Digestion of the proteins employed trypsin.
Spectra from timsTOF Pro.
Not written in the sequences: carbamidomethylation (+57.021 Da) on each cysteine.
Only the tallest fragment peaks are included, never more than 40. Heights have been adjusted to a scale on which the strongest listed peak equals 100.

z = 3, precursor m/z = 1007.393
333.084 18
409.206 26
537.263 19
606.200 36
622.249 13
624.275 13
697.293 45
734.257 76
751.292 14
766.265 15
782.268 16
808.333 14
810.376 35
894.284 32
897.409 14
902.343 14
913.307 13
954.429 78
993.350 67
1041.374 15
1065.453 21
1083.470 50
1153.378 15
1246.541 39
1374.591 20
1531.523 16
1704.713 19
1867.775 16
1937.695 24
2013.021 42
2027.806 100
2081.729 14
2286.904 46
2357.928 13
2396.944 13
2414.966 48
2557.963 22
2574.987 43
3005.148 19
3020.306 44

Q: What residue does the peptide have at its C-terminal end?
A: Lysine [K].

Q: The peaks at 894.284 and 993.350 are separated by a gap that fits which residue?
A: For a gap of 99.066, the match is valine (V), with residue mass 99.068.

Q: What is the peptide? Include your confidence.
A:
  GDCLCGACVCYNTDQYEGSLCQFDK: 99%

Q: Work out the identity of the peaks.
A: 2027.806 = y16 | 954.429 = y8 | 734.257 = b7 | 993.350 = b9 | 1083.470 = y9 | 2414.966 = y20 | 2286.904 = y18 | 697.293 = y5 | 2574.987 = y21 | 1246.541 = y10 | 606.200 = b5 | 810.376 = y6 | 894.284 = b8 | 409.206 = y3 | 1937.695 = b16 | 2557.963 = y21-NH3 | 1065.453 = y9-H2O | 1374.591 = y11 | 1704.713 = y14 | 537.263 = y4 | 333.084 = b3 | 1867.775 = y15 | 1531.523 = b13 | 1153.378 = b10 | 897.409 = y7 | 2357.928 = y19 | 2396.944 = y20-H2O

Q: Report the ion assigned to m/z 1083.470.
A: The ion y9 accounts for m/z 1083.470: the last 9 residues (EGSLCQFDK), charge 1+.

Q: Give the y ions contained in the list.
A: y3, y4, y5, y6, y7, y8, y9, y10, y11, y14, y15, y16, y18, y19, y20 and y21.

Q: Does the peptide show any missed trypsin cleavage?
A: Missed cleavages: none.